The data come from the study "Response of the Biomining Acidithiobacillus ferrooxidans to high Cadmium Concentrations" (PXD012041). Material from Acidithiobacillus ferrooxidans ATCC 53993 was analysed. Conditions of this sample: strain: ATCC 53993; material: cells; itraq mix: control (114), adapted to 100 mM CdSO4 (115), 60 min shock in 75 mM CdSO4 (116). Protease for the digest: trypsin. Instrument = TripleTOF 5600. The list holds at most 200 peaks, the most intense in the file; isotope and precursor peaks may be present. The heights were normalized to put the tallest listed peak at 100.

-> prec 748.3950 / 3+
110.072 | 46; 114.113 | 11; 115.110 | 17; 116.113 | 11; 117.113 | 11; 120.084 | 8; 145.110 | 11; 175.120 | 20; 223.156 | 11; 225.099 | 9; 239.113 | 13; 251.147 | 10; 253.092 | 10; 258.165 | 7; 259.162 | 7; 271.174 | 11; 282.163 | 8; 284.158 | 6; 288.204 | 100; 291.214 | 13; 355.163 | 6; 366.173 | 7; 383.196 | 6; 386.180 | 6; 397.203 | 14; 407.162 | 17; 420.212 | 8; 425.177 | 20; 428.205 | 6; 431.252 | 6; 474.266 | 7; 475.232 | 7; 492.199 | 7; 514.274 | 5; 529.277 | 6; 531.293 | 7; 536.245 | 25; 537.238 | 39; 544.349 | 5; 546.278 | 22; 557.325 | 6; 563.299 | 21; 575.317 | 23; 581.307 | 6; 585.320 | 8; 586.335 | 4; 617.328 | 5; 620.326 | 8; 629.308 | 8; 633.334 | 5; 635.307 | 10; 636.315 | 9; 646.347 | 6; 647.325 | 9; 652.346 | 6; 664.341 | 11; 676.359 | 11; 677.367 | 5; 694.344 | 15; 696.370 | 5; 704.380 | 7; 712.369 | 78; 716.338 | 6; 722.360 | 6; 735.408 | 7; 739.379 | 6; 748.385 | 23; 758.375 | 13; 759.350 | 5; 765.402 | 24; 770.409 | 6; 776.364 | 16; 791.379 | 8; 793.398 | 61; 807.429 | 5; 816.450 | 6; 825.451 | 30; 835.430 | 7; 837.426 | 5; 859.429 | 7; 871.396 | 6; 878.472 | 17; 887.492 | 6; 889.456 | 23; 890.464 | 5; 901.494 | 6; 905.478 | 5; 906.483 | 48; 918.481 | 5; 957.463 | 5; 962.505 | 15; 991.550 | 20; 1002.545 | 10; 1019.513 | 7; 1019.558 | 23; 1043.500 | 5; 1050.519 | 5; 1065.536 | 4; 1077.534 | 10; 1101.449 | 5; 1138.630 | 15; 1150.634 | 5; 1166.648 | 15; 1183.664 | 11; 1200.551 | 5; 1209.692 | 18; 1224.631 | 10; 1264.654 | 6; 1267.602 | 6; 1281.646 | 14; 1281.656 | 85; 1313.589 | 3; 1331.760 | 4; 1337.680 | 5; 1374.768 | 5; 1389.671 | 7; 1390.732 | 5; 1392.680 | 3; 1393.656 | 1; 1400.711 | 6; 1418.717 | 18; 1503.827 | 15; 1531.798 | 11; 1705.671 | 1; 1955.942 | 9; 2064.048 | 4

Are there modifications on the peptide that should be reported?
Yes. Present: an iTRAQ 4-plex tag on the N-terminus.

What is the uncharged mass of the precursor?
Taking the proton mass 1.00728 off the m/z and then multiplying by 3 gives 2242.163 Da.

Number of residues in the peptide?
Residue count: 17.

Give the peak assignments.
175.12 [y1 +R], 288.20 [y2 +L], 474.27 [y4 +AD], 575.32 [y5 +T], 712.37 [y6 +H], 825.45 [y7 +I], 962.51 [y8 +H], 1077.53 [y9 +D], 1224.63 [y10 +F], 1337.68 [y11 +L], 563.30 [b3 +[iTRAQ4plex]-RFD], 664.34 [b4 +T], 793.40 [b5 +E], 397.20 [b5++], 906.48 [b6 +I], 1019.56 [b7 +L], 1166.65 [b8 +F], 1281.66 [b9 +D], 1418.72 [b10 +H], 1531.80 [b11 +I], 1955.94 [b15], 271.17 [y2-NH3], 431.25 [b2-NH3], 546.28 [b3-NH3], 646.35 [b4-H2O], 647.33 [b4-NH3], 776.36 [b5-NH3], 889.46 [b6-NH3], 1002.55 [b7-NH3], 1264.65 [b9-NH3], 1400.71 [b10-H2O], 765.40 [a5], 1138.63 [a8], 223.16 [internal-HI-CO], 225.10 [internal-DH-CO], 239.11 [internal-HT], 251.15 [internal-HI], 253.09 [internal-DH], 425.18 [internal-HTAD], 110.07 [immonium H], 145.11 [tag ion], 114.11 [tag reporter], 115.11 [tag reporter], 116.11 [tag reporter], 117.11 [tag reporter], 890.46 [b6-NH3 isotope]

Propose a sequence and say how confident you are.
[iTRAQ4plex]-RFDTEILFDHIHTADLR (prob. 0.99)

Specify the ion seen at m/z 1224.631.
The m/z 1224.631 peak is y10, meaning the last 10 residues (FDHIHTADLR), charge 1+.

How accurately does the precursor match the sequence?
The calculated m/z comes out at 748.3945, for an error of +0.7 ppm.

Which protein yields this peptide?
Thioredoxin reductase (trxB, A0A2W1KTR6), residues 81 to 97.

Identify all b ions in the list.
b3, b4, b5, b6, b7, b8, b9, b10, b11 and b15.